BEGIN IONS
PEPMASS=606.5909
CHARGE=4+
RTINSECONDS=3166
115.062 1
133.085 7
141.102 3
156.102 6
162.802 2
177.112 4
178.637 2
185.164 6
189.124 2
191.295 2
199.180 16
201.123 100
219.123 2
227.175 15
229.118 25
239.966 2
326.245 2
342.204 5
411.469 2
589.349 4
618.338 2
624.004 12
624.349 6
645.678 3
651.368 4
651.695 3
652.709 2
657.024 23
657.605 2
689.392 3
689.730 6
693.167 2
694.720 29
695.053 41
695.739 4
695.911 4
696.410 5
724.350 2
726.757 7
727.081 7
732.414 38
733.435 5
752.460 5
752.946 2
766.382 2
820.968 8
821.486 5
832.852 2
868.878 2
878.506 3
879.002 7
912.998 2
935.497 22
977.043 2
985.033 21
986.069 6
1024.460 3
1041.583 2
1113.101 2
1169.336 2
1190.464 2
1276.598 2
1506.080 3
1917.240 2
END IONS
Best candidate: DILLVNDHLLNFVRERTLDK
Match probability: 90%
Modified residues: none
Chemical formula: C108H179N31O32
Calculated mass: 2422.3332 Da
Cleavages seen: 5 of 19
Neutral mass: 2422.334 Da
Residues the ladder does not order: D1-I2, N6-D7, H8-K20
Fragment annotation:
mz,ion
199.180,int IL-CO
201.123,a2
227.175,int IL
229.118,b2
326.245,int LLV
342.204,b3
624.004,y15^3
651.368,b6-NH3
657.024,y16^3
694.720,y17^3
695.053,y17^3 13C
732.414,y18^3
820.968,y13^2
935.497,y15^2
985.033,y16^2
1041.583,y17^2

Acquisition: Taxon: Homo sapiens. Proteolysis: trypsin. Which fragmentation method? HCD.